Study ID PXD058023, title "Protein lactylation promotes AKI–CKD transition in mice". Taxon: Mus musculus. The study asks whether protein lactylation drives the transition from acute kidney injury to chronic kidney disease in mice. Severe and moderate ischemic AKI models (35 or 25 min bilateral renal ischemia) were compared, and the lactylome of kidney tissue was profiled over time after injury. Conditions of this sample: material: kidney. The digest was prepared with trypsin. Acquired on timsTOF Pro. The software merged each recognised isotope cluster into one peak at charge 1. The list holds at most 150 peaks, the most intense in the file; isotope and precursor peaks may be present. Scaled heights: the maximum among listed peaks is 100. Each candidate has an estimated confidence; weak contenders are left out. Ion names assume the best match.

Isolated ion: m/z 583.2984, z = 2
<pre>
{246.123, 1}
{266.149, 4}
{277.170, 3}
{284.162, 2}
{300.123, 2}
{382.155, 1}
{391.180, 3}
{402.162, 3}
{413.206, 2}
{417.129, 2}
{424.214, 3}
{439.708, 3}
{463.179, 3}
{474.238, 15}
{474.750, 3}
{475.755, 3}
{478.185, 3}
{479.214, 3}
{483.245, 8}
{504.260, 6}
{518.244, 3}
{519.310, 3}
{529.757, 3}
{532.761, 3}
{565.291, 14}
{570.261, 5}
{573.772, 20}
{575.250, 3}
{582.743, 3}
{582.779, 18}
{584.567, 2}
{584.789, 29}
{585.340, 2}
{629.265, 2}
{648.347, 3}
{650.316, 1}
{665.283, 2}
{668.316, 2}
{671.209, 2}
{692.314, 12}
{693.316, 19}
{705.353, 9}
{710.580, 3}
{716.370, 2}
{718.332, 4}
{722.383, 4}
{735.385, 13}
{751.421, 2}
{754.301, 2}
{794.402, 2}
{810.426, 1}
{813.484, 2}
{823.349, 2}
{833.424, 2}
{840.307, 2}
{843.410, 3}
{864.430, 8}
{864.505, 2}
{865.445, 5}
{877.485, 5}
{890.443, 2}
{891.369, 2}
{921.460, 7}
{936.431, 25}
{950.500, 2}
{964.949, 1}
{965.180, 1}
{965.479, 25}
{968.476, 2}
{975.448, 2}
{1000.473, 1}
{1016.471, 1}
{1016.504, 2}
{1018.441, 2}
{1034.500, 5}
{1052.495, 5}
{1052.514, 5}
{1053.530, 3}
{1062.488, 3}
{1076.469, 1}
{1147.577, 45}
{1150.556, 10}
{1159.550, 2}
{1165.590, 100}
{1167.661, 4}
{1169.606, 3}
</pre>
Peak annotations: 519.310 = y4, 648.347 = y5 +E, 735.385 = y6 +S, 864.430 = y7 +E, 965.479 = y8 +T, 483.245 = y8^2, 1052.514 = y9 +S, 518.244 = b5, 424.214 = y7-17^2, 474.238 = y8-18^2, 1034.500 = y9-18, 284.162 = b3-18, 413.206 = b4-18, 629.265 = b6-18, 843.410 = b7-18, 1165.590 = parent
Top hit: LSTESEK[+86.0368]SAK, 0.65 or LSTESEKSAK[+86.0368], 0.25
Species: Mus musculus